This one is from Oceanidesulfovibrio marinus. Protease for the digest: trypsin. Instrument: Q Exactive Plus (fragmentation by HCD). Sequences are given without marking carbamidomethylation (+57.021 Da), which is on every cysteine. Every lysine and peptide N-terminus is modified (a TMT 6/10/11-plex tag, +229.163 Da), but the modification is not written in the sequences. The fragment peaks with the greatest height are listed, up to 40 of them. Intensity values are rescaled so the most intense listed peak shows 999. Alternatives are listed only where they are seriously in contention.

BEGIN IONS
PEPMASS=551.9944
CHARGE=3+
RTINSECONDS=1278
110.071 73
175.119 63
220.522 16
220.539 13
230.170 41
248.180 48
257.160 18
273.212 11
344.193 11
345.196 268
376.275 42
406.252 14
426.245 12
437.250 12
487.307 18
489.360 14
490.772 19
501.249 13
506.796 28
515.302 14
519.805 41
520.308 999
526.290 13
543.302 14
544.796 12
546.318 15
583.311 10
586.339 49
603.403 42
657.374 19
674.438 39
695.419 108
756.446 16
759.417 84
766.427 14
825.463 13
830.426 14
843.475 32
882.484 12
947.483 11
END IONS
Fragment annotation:
ion	m/z
imm. H	110.07
y1+	376.28
y3+	603.40
cleaved tag	230.17
y4+	674.44
b6+	843.48
b4+	657.37
b7++	490.77
b5+	756.45
p-NH3+++	546.32
y2+	489.36
y5++	406.25
b6-H2O+	825.46
b8++	526.29
b9++	583.31
Possible peptides:
#1 VQAEVSHANIK, 95%
PTMs: only the fixed ones
Monoisotopic mass: 1652.9615 Da
Precursor error: -0.1 ppm
Cleavage: one end was not made by the enzyme
Residues the ladder does not order: V1-E4